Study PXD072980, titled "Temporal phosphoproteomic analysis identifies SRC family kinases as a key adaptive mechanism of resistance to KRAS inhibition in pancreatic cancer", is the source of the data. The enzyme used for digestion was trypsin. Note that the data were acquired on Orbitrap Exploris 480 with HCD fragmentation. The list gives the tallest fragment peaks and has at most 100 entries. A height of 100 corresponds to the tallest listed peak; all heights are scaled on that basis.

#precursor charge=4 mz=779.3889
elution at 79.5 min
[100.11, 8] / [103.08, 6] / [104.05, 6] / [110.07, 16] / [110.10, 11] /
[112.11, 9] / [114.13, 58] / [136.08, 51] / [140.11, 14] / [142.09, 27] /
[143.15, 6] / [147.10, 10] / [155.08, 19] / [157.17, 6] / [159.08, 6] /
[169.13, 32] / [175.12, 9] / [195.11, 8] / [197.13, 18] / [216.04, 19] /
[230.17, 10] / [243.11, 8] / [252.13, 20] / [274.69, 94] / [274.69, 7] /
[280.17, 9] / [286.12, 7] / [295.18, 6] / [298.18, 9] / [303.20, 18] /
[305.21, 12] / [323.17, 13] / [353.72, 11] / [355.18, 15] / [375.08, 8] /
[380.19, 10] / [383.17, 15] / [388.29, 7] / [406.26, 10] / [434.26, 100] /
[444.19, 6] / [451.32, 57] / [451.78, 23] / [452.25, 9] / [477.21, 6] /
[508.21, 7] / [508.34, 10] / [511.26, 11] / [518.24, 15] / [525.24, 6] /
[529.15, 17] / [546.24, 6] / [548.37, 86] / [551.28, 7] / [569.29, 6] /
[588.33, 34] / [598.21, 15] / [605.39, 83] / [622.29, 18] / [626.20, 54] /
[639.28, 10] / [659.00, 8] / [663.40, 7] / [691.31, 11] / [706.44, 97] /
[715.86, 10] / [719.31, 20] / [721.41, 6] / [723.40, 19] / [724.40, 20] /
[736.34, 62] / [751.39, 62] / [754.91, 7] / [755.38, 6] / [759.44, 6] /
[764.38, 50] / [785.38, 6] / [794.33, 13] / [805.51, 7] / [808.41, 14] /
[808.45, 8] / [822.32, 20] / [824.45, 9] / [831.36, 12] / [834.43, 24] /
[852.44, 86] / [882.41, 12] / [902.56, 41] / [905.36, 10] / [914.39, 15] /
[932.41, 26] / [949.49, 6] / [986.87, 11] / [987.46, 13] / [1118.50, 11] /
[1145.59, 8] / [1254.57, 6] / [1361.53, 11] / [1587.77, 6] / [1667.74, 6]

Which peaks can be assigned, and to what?
y1 +K(+304.21)	451.32
y2 +P	548.37
y2^2	274.69
y3 +G	605.39
y3^2	303.20
y4 +T	706.44
y4^2	353.72
y5 +V	805.51
y6 +P	902.56
y6^2	451.78
y7 +Y(+79.97)	1145.59
y10^2 +PGM	715.86
y11^2 +P	764.38
b1 +(+304.21)-E	434.26
b3 +PG	588.33
b4 +Y	751.39
b5 +T	852.44
b6 +P	949.49
b13	1587.77
y11-H2O^2	755.38
b5-H2O	834.43
a1	406.26
a4	723.40
a5	824.45
internal PG	155.08
internal TG	159.08
internal PV-CO	169.13
internal PP	195.11
internal PV	197.13
internal NQ	243.11
internal PPG	252.13
internal PVT-H2O	280.17
internal PGM	286.12
internal PVT	298.18
internal PPGA	323.17
internal MY(+79.97)	375.08
internal PPGAG	380.19
internal PPGM	383.17
internal PVTGP	452.25
internal PGAGNQ	525.24
internal PGMY(+79.97)	529.15
internal PPGMY(+79.97)	626.20
imm(M)	104.05
imm(Y)	136.08
imm(Y(ph))	216.04
whole tag	305.21

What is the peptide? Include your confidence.
(+304.21)-EPGYTPPGAGNQNPPGMY(+79.97)PVTGPK(+304.21)
Confidence in the match: 98%
Runners-up: none

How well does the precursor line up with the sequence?
Calculated m/z: 779.3867; error: +2.8 ppm.